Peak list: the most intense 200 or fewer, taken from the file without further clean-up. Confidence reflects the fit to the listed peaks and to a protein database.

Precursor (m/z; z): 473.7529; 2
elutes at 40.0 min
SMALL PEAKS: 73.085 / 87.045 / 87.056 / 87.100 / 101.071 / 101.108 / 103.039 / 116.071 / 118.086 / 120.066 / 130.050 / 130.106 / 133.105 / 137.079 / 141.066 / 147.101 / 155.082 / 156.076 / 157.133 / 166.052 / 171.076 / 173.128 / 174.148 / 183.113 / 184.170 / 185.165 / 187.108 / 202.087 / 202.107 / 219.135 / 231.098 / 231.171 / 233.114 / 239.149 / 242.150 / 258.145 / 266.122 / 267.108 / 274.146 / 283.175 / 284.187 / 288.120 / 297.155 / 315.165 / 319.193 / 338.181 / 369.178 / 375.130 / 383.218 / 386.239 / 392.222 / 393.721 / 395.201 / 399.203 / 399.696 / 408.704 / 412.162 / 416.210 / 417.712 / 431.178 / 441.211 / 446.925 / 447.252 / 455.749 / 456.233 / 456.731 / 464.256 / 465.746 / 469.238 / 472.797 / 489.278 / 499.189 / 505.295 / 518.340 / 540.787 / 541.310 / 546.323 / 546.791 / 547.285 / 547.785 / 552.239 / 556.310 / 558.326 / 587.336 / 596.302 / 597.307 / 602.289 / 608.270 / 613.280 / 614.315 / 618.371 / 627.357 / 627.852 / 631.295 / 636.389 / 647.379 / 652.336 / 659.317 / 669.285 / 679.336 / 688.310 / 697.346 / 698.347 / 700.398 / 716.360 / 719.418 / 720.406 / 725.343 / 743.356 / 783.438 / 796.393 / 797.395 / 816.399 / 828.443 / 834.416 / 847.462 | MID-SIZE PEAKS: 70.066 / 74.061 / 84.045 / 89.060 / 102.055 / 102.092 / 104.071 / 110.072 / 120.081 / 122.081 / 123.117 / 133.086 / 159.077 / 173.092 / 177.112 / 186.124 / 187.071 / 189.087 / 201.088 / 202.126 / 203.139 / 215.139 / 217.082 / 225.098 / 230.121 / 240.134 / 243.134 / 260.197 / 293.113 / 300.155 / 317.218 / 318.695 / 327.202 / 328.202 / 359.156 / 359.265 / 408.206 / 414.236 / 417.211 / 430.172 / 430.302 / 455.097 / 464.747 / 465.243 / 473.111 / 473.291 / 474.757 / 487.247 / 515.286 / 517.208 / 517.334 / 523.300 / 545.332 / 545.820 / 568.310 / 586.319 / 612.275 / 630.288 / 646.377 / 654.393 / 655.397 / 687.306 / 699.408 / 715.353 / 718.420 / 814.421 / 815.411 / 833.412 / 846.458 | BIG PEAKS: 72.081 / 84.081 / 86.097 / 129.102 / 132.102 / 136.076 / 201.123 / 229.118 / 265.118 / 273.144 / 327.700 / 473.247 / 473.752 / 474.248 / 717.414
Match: YEHSLGKL [0.99]
Mods: none; Monoisotopic mass: 945.4920 Da; Error: -0.8 ppm; Matched intensity: 35%; Bonds covered: 7 of 7; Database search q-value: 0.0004; From protein: Perilipin-3 (PLIN3, O60664); Position in protein: 251-258
Peak assignments: imm(L/I) at 86.097 | y1 at 132.102 | precursor²⁺ at 473.752 | imm(Y) at 136.076 | y6²⁺ at 327.700 | imm(K-NH3) at 84.081 | a2 at 265.118 | y6 at 654.393 | imm(E) at 102.055 | imm(H) at 110.072 | y5 at 517.334 | b6 at 687.306 | b7²⁺ at 408.206 | b3 at 430.172 | b2 at 293.113 | imm(E-H2O) at 84.045 | y6²⁺ isotope at 328.202 | internal SLG-H2O at 240.134 | precursor-H2O²⁺ at 464.747 | precursor-NH3²⁺ at 465.243 | y3 at 317.218 | b5-H2O at 612.275 | y2 at 260.197 | b4 at 517.208 | b5 at 630.288 | y6 isotope at 655.397 | y6-H2O²⁺ at 318.695 | b7 at 815.411 | y4 at 430.302 | y7-H2O²⁺ at 383.218 | imm(L/I) isotope at 87.100 | b7²⁺ isotope at 408.704 | y7²⁺ at 392.222 | internal HSLG at 395.201 | b6 isotope at 688.310 | y7 at 783.438 | internal SLG at 258.145 | b3-H2O at 412.162 | precursor-NH3²⁺ isotope at 465.746 | internal HSL at 338.181 | y1 isotope at 133.105 | a2 isotope at 266.122 | a5 at 602.289 | a6 at 659.317 | y6-H2O at 636.389 | y6-H2O²⁺ isotope at 319.193 | b4-H2O at 499.189 | y5 isotope at 518.340 | imm(Y) isotope at 137.079 | b7-NH3²⁺ at 399.696 | b5 isotope at 631.295 | b3 isotope at 431.178 | b7-H2O²⁺ at 399.203 | imm(K) at 101.108 | internal SLGK at 386.239 | b5-H2O isotope at 613.280
Apparently also in the isolation window: VEATGEKVL [z=2] - b2 at 229.118 | y2 at 231.171 | b3 at 300.155 | y3 at 359.265 | y5 at 545.332 | y6 at 646.377 | y7 at 717.414 | y8 at 846.458

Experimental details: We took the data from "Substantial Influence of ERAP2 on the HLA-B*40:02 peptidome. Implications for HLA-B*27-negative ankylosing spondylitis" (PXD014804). The analysed material came from Homo sapiens. Recorded for this sample: strain: HMy2.C1R transfected with HLA-B*40:02; material: B lymphoblastoid cells; extract: HLA class I-bound peptides (W6/32 immunoaffinity, acid elution). Protease digestion: not performed. The spectra come from Q Exactive, and fragmentation was by HCD.